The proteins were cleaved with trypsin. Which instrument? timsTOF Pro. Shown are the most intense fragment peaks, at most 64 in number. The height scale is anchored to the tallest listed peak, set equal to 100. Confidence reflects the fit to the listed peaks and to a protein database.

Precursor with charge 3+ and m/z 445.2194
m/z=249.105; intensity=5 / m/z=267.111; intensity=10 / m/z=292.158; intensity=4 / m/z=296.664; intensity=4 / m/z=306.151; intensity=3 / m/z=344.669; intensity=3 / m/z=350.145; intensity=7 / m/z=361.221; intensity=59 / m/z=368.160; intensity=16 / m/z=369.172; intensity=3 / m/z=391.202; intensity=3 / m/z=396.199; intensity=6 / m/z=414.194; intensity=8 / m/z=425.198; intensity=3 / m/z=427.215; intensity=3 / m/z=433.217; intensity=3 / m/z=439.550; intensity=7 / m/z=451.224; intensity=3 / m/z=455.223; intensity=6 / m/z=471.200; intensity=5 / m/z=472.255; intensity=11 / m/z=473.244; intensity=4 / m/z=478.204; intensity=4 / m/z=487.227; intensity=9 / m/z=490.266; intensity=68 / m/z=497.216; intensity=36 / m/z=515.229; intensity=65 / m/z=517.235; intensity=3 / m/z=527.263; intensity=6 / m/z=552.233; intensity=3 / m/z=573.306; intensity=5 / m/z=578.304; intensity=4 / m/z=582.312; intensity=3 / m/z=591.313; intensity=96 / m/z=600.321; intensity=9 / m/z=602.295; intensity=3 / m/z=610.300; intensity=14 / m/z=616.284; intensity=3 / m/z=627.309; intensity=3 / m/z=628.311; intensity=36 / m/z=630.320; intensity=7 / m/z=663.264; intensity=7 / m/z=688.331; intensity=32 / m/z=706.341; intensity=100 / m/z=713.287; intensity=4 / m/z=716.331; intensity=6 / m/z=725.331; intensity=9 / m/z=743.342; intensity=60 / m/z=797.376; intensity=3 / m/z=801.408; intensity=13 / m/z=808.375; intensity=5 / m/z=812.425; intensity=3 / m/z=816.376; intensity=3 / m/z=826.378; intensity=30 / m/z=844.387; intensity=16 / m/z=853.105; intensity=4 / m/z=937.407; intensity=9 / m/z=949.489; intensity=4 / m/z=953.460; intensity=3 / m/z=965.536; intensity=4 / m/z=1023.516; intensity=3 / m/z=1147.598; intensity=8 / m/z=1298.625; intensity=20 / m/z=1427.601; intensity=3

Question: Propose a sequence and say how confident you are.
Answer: EHTFIDTESVR, 99%

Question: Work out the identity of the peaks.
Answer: 706.341 -> y6+, 591.313 -> y5+, 490.266 -> y4+, 515.229 -> b4+, 743.342 -> b6+, 361.221 -> y3+, 628.311 -> b5+, 497.216 -> b4-H2O+, 688.331 -> y6-H2O+, 826.378 -> b7-H2O+, 368.160 -> b3+, 844.387 -> b7+, 610.300 -> b5-H2O+, 801.408 -> y7-H2O+, 472.255 -> y4-H2O+, 267.111 -> b2+, 725.331 -> b6-H2O+, 600.321 -> a5+, 350.145 -> b3-H2O+, 439.550 -> parent-NH3+++, 573.306 -> y5-H2O+, 473.244 -> y4-NH3+, 344.669 -> y6-H2O++

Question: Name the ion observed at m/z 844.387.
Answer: Ion: b7+. m/z: 844.387. Corresponds to the first 7 residues (EHTFIDT), charge 1+.

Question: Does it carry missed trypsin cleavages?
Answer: None.

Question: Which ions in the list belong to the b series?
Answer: b2, b3, b4, b5, b6 and b7.

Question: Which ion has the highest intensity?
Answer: The signal at m/z 706.341 is annotated y6+: the last 6 residues (DTESVR), charge 1+.